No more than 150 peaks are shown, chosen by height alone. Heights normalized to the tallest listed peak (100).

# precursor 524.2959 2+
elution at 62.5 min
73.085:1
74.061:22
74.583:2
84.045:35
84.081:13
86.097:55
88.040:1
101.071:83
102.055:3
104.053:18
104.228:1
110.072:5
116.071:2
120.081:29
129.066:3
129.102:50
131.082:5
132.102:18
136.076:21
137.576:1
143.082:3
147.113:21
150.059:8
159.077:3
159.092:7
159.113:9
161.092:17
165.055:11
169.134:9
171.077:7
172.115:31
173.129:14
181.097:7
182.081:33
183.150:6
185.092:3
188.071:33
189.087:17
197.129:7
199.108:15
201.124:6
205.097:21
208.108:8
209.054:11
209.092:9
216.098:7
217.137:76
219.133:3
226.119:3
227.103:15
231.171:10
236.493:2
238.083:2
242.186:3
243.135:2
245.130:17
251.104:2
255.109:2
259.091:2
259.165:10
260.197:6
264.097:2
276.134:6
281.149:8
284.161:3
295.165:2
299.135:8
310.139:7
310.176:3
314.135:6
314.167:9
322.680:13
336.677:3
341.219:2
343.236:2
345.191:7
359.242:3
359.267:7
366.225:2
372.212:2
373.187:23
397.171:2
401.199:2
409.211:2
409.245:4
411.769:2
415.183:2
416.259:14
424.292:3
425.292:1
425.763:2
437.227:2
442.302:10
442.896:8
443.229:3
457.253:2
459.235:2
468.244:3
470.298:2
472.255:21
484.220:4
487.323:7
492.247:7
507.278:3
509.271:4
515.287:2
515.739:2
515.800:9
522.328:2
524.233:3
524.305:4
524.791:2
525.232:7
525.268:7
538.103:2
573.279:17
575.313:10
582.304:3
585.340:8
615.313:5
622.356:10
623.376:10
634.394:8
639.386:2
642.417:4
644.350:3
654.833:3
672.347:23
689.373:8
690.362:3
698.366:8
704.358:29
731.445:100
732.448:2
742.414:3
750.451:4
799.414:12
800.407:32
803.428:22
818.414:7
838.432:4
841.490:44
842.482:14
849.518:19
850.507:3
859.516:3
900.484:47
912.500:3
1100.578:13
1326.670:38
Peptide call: TSQPFQVLK (near certain)
Mods: none
Elemental formula: C48H78N12O14
Calculated monoisotopic mass: 1046.5760 Da
Mass error: +1.1 ppm
Cleavages seen: 7 of 8
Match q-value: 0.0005
Species: Homo sapiens
Measured neutral mass: 1046.577 Da
Labelled peaks: 74.06 is a1 | 84.05 is imm. Q-NH3 | 84.08 is imm. K-NH3 | 86.10 is imm. L/I | 101.07 is imm. Q | 120.08 is imm. F | 129.10 is y1-H2O | 147.11 is y1 | 161.09 is a2 | 171.08 is b2-H2O | 189.09 is b2 | 242.19 is y2-H2O | 260.20 is y2 | 299.14 is b3-H2O | 341.22 is internal-QVL | 359.27 is y3 | 366.23 is y6++ | 373.19 is internal-QPF | 397.17 is b4-NH3 | 470.30 is y4-NH3 | 472.26 is internal-PFQV | 487.32 is y4 | 515.29 is parent-H2O++ | 585.34 is internal-PFQVL | 634.39 is y5 | 731.45 is y6 | 732.45 is y6 isotope | 842.48 is y7-NH3

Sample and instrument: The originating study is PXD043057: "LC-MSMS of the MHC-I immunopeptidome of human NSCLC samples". Taxonomy: Homo sapiens. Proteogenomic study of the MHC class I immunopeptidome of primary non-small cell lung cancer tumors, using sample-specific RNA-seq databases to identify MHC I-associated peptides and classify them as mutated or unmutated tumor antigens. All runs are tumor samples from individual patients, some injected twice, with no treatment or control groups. Recorded for this sample: material: lung tumor tissue; clinical group: non-small cell lung carcinoma; extract: MHC class I immunoprecipitation (W6/32), eluted peptides. The workflow contained no protease digestion step. The data come from orbitrap.